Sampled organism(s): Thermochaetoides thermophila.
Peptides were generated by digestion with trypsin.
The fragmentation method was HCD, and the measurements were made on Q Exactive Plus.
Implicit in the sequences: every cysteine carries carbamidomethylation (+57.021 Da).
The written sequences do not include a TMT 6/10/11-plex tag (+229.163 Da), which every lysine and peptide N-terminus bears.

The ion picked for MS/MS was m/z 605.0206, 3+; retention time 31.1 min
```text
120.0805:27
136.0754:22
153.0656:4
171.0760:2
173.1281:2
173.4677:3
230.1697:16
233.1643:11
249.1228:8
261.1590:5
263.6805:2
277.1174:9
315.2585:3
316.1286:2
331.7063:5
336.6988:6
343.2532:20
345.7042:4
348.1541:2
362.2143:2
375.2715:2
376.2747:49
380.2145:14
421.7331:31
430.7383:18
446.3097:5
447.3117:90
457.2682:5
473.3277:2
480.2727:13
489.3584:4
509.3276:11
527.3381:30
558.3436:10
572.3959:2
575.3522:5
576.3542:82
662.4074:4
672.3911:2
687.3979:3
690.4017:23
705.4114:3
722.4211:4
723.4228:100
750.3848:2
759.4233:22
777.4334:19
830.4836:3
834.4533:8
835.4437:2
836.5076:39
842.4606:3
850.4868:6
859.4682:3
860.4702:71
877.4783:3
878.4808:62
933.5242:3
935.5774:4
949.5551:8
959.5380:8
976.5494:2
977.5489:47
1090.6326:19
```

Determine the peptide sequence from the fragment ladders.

Precursor at m/z 605.0206 and 3+, hence neutral mass 1812.040 Da.

y series, C-terminal end first, starting from the mass of water plus a proton (19.018):
y1 376.2747: +357.2569 = K(+229.16)
y2 447.3117: +71.0370 = A
y3 576.3542: +129.0425 = E
y4 723.4228: +147.0686 = F
y5 836.5076: +113.0848 = L/I
y6 935.5774: +99.0698 = V
How far from the last y ion to MH+? 877.47 = a gap, left open

Stepping through the b ions from the N-terminus, beginning from a proton (1.007):
b1 343.2532: +342.2459 = L/I with the terminal +229.16
b3 527.3381: +184.0849 = a gap consistent with P + S
b4 690.4017: +163.0636 = Y
b5 777.4334: +87.0317 = S
b6 878.4808: +101.0474 = T
b7 977.5489: +99.0681 = V
b8 1090.6326: +113.0837 = L/I

Reading, N- to C-terminus: L[184.0849]YSTVLFEAK (unresolved stretches are given as masses). Each L may be isoleucine.

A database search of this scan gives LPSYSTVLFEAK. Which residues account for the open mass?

The gap of 184.0849 is PS, calculated 184.085.
Its calculated mass is 1812.044 Da, and the precursor gives 1812.040.

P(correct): 99%
Peaks accounted for: 376.2747 y1+ | 447.3117 y2+ | 576.3542 y3+ | 723.4228 y4+ | 362.2143 y4++ | 836.5076 y5+ | 935.5774 y6+ | 343.2532 b1+ | 527.3381 b3+ | 690.4017 b4+ | 777.4334 b5+ | 878.4808 b6+ | 977.5489 b7+ | 1090.6326 b8+ | 558.3436 y3-H2O+ | 705.4114 y4-H2O+ | 509.3276 b3-H2O+ | 672.3911 b4-H2O+ | 759.4233 b5-H2O+ | 860.4702 b6-H2O+ | 959.5380 b7-H2O+ | 315.2585 a1+ | 662.4074 a4+ | 850.4868 a6+ | 949.5551 a7+ | 233.1643 int LF-CO | 249.1228 int FE-CO | 261.1590 int LF | 277.1174 int FE | 348.1541 int PSY | 120.0805 imm. F | 136.0754 imm. Y | 230.1697 whole tag